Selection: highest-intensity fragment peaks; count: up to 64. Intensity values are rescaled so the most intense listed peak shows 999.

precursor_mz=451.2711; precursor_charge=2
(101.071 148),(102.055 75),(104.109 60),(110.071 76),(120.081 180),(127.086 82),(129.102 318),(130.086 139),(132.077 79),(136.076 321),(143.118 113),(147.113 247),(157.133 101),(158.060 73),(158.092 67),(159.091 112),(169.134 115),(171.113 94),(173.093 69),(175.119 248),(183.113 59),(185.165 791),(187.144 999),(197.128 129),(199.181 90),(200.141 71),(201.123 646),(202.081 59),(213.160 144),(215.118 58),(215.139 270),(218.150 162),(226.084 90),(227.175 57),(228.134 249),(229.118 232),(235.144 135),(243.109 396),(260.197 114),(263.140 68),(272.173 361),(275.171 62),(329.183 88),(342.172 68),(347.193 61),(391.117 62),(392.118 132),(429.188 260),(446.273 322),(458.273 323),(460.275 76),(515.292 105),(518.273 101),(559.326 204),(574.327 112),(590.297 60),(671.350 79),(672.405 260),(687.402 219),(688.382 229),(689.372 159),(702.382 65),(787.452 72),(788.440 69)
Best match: TILNLEAK, probability 0.99
Modified residues: none
Calculated monoisotopic mass: 900.5280 Da
Error: -0.4 ppm
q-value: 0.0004
Species: Homo sapiens
Precursor neutral mass: 900.528 Da
Order taken from the database: T1-I2, L3-N4
Fragment ions:
187.144	a2
201.123	y2-NH3
129.102	y1-H2O
215.139	b2
147.113	y1
687.402	y6
218.150	y2
130.086	y1-NH3
197.128	b2-H2O
329.183	y3-H2O
460.275	y4
102.055	imm. E
200.141	y2-H2O
347.193	y3

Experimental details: Species: Homo sapiens. The sample: strain: OSU-CLL; material: cells; treatment: alkyne-tagged analog 19; time: 2 h; extract: click-chemistry biotin azide streptavidin pull-down, tryptic digest. Enzyme: trypsin. Spectra were acquired by HCD fragmentation; the instrument was Orbitrap Fusion Lumos.